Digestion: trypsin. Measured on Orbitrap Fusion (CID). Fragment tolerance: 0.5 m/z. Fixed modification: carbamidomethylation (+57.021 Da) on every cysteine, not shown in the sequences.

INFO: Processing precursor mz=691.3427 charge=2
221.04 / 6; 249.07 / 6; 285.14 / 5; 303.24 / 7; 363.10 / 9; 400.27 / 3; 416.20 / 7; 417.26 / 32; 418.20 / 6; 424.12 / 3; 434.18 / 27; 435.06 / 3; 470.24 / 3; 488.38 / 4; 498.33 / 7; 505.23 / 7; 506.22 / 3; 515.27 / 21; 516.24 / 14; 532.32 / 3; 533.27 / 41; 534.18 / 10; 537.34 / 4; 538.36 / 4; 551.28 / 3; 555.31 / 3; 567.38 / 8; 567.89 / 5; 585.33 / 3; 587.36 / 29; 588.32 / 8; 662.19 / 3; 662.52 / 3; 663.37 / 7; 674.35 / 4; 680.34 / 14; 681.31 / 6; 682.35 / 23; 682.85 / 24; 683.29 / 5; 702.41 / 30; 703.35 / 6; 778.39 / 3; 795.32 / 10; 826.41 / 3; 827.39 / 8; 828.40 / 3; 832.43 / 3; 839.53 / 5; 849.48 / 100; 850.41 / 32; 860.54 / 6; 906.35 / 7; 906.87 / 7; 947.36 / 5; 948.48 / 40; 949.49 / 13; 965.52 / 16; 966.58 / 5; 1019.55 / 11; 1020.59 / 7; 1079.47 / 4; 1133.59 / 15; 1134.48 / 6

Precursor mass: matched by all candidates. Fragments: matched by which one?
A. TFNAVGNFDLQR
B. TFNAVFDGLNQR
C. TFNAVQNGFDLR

Answer: B (TFNAVFDGLNQR). Counting the matched b and y ions gives 13 for A, 17 for B and 10 for C.

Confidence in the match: 99%
Marked peaks:
m/z 249.07: b2
m/z 285.14: y2-H2O
m/z 303.24: y2
m/z 363.10: b3
m/z 400.27: y3-NH3
m/z 416.20: b4-H2O
m/z 417.26: y3
m/z 418.20: y3 isotope
m/z 434.18: b4
m/z 435.06: b4 isotope
m/z 505.23: a5
m/z 515.27: b5-H2O
m/z 533.27: b5
m/z 534.18: b5 isotope
m/z 567.38: y10^2+
m/z 587.36: y5
m/z 588.32: y5 isotope
m/z 663.37: b6-NH3
m/z 680.34: b6
m/z 681.31: b6 isotope
m/z 682.35: parent-H2O^2+
m/z 702.41: y6
m/z 703.35: y6 isotope
m/z 778.39: b7-NH3
m/z 795.32: b7
m/z 832.43: y7-NH3
m/z 849.48: y7
m/z 850.41: y7 isotope
m/z 948.48: y8
m/z 949.49: y8 isotope
m/z 965.52: b9
m/z 966.58: b9 isotope
m/z 1019.55: y9
m/z 1020.59: y9 isotope
m/z 1079.47: b10
m/z 1133.59: y10
m/z 1134.48: y10 isotope